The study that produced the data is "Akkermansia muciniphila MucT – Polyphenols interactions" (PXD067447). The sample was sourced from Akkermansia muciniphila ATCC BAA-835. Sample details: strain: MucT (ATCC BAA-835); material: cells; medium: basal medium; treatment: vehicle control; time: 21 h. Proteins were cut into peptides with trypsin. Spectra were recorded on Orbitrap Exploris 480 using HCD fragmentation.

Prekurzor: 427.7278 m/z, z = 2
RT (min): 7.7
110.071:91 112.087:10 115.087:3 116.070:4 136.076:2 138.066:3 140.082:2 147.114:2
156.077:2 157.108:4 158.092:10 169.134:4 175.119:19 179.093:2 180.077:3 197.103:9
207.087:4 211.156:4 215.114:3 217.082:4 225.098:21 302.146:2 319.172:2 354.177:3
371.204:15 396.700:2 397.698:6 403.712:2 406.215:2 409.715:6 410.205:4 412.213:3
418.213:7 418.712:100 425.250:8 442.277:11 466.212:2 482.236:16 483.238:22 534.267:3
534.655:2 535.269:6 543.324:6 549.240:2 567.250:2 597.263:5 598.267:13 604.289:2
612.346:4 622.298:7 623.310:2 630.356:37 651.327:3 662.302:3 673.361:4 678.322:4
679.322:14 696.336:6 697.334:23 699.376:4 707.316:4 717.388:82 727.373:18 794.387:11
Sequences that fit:
* HSSTPGIR [confident, 99%]
Theoretical neutral mass: 853.4406 Da | Error: +0.5 ppm | Share of listed intensity explained: 47% | Bond coverage: 6 of 7 | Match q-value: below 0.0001 | Source protein: Pyridinium-3,5-bisthiocarboxylic acid mononucleotide nickel insertion protein (larC, B2ULM9) | Position in protein: 322-329 | Protein's organism: Akkermansia muciniphila | Order not shown by the fragments: P5-G6
Fragment assignments:
y1	175.119
y4	442.277
y5	543.324
y6	630.356
y7	717.388
b2	225.098
b6	567.250
y1-H2O	157.108
y1-NH3	158.092
y4-NH3	425.250
y6-H2O	612.346
y7-H2O	699.376
b2-H2O	207.087
b6-H2O	549.240
a2	197.103
imm(H)	110.071
imm(R-NH3)	112.087